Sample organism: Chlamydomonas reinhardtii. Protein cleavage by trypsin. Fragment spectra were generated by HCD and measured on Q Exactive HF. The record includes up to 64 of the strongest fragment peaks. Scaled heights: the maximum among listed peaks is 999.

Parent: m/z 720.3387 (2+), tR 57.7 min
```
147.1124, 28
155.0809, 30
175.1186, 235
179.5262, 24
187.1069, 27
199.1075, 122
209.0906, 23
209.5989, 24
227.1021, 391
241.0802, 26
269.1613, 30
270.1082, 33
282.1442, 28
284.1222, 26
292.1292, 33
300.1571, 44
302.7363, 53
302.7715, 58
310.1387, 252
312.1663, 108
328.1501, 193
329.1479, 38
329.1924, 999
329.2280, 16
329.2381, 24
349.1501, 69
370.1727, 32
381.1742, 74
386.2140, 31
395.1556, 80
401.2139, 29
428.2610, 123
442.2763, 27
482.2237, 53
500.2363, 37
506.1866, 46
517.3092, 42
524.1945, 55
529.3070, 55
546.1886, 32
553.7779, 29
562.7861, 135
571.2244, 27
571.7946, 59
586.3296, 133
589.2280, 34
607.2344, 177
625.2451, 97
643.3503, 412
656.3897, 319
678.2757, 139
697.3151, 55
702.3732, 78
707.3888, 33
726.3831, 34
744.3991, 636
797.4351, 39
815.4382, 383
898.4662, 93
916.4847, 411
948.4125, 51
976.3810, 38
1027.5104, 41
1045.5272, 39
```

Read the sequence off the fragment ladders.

The precursor is at m/z 720.3387, its charge is 2+, and its neutral mass is 1438.663 Da.

y series, reading in from the C-terminus, initial value water plus a proton (19.018):
y1 175.1186: +156.1008 = R
y3 329.1924: +154.0738 = possibly G + P (order not shown)
y4 428.2610: +99.0686 = V
y5 529.3070: +101.0460 = T
y6 586.3296: +57.0226 = G
y7 643.3503: +57.0207 = G
y8 744.3991: +101.0488 = T
y9 815.4382: +71.0391 = A
y10 916.4847: +101.0465 = T
y11 1045.5272: +129.0425 = E
Subtracting the last y ion from MH+: 394.14 = a gap, left open

From the N-terminus, the b series, with one proton (1.007) as its origin:
b 395.1556: +394.1483 = a gap, left open
b 524.1945: +129.0389 = E
b 625.2451: +101.0506 = T

Together the steps give [gap 394.1483]ETATGGTV[gap 154.0738]R, with each open stretch written as its mass.

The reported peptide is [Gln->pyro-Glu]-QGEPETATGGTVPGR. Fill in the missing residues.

The gap of 394.1483 is [Gln->pyro-Glu]-QGEP, calculated 394.149.
The gap of 154.0738 is PG, calculated 154.074.
Whole peptide: calculated 1438.669 Da, measured 1438.663.

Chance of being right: 99%
Ions assigned:
155.0809 → internal-PG
175.1186 → y1
199.1075 → internal-EP-CO
209.0906 → internal-EP-H2O
227.1021 → internal-EP
270.1082 → a3
284.1222 → internal-GEP
310.1387 → internal-PET-H2O
312.1663 → y3-NH3
328.1501 → internal-PET
329.1924 → y3
395.1556 → b4
428.2610 → y4
500.2363 → internal-PETAT
506.1866 → b5-H2O
524.1945 → b5
529.3070 → y5
562.7861 → y12-H2O 2+
571.7946 → y12 2+
586.3296 → y6
607.2344 → b6-H2O
625.2451 → b6
643.3503 → y7
678.2757 → b7-H2O
726.3831 → y8-H2O
744.3991 → y8
815.4382 → y9
898.4662 → y10-H2O
916.4847 → y10
1027.5104 → y11-H2O
1045.5272 → y11